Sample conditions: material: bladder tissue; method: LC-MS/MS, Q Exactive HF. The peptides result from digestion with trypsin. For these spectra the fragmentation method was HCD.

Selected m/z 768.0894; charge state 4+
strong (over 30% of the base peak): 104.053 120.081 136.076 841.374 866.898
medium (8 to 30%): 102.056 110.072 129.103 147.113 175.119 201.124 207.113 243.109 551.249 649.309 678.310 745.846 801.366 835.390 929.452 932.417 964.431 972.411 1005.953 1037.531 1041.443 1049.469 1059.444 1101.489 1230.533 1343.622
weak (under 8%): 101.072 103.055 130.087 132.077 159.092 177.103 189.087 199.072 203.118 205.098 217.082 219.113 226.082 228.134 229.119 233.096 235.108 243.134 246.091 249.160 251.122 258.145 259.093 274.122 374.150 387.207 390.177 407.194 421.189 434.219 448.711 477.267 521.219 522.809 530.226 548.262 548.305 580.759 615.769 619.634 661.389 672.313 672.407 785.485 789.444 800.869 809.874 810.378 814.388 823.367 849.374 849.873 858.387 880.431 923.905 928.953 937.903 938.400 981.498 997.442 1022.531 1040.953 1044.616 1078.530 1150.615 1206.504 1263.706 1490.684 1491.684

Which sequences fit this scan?
FGSKEEYMSFMNQFLEHEWTNMQR (prob. 99%)

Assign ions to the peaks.
101.072,immonium Q
102.056,immonium E
104.053,immonium M
110.072,immonium H
120.081,immonium F
136.076,immonium Y
159.092,immonium W
175.119,y1
177.103,a2
205.098,b2
207.113,internal-SF-CO
235.108,internal-SF
243.109,internal-NQ
243.134,internal-LE
246.091,internal-MN
258.145,internal-KE
259.093,internal-EE
274.122,b3-H2O
374.150,internal-MNQ
390.177,internal-NQF
421.189,b7++
434.219,y3
521.219,b9-H2O++
530.226,b9++
548.262,y4
551.249,y8++
615.769,y9++
649.309,y5
672.313,y10++
678.310,b6
745.846,y11++
800.869,y12-H2O++
801.366,y12-NH3++
809.874,y12++
810.378,y12++ 13C
823.367,b7-H2O
835.390,y6
841.374,b7
858.387,y13-NH3++
866.898,y13++
923.905,y14-NH3++
932.417,y14++
964.431,y7
972.411,b8
997.442,y15-NH3++
1005.953,y15++
1040.953,y16-NH3++
1041.443,b9-H2O
1049.469,y16++
1059.444,b9
1101.489,y8
1230.533,y9
1343.622,y10
1490.684,y11
1491.684,y11 13C

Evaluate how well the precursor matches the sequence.
Error in ppm: +1.0 (calculated m/z 768.0887).

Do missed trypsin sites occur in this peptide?
Cleavage did not occur after K4; the total is 1.

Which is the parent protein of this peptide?
Disabled homolog 2-interacting protein (DAB2IP, Q5VWQ8), residues 567 to 590.

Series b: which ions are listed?
b2, b6, b7, b8 and b9.